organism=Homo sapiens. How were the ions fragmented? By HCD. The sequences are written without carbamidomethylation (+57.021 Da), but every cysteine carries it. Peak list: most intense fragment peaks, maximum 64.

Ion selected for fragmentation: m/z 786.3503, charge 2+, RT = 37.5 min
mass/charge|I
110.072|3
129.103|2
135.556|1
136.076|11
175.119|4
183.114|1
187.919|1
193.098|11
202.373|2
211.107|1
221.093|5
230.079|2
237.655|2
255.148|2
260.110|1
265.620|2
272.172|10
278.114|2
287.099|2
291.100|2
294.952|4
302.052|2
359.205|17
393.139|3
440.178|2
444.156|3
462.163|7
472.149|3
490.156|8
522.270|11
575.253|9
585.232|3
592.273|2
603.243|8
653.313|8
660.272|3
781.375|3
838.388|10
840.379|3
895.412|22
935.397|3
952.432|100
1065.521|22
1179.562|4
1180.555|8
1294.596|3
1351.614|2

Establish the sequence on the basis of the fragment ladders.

In neutral form, the 2+ precursor at m/z 786.3503 has a mass of 1570.686 Da.

Here is the y series, read from the C-terminus and starting from water plus a proton (19.018):
y1 175.119: +156.101 = R
y2 272.172: +97.053 = P
y3 359.205: +87.033 = S
y4 522.270: +163.065 = Y
y5 653.313: +131.043 = M
y6 781.375: +128.062 = Q
y7 838.388: +57.013 = G
y8 895.412: +57.024 = G
y9 952.432: +57.020 = G
y10 1065.521: +113.089 = L/I
y11 1179.562: +114.041 = N
y12 1294.596: +115.034 = D
y13 1351.614: +57.018 = G
Mass difference, last y ion to MH+: 220.08 = perhaps G + Y (order unknown)

b ladder, starting at 1.007 for a proton, read from the N-terminus:
b2 221.093: +220.086 = perhaps G + Y (order unknown)
b3 278.114: +57.021 = G
b4 393.139: +115.025 = D

From these steps alone: <gap 220.086>GDNLGGGQMYSPR. Mass does not tell L from I, so L stands for either.

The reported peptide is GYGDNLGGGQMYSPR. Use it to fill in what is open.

GY weighs 220.085, for the gap of 220.086.
Its calculated mass is 1570.683 Da, and the precursor gives 1570.686.

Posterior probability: 99%
Peaks accounted for: 136.08 = imm. Y; 175.12 = y1+; 193.10 = a2+; 221.09 = b2+; 230.08 = internal DN; 255.15 = y2-NH3+; 272.17 = y2+; 278.11 = b3+; 287.10 = internal GDN; 359.21 = y3+; 393.14 = b4+; 490.16 = b5-NH3+; 522.27 = y4+; 603.24 = b6-NH3+; 653.31 = y5+; 660.27 = b7-NH3+; 781.38 = y6+; 838.39 = y7+; 895.41 = y8+; 935.40 = y9-NH3+; 952.43 = y9+; 1065.52 = y10+; 1179.56 = y11+; 1294.60 = y12+; 1351.61 = y13+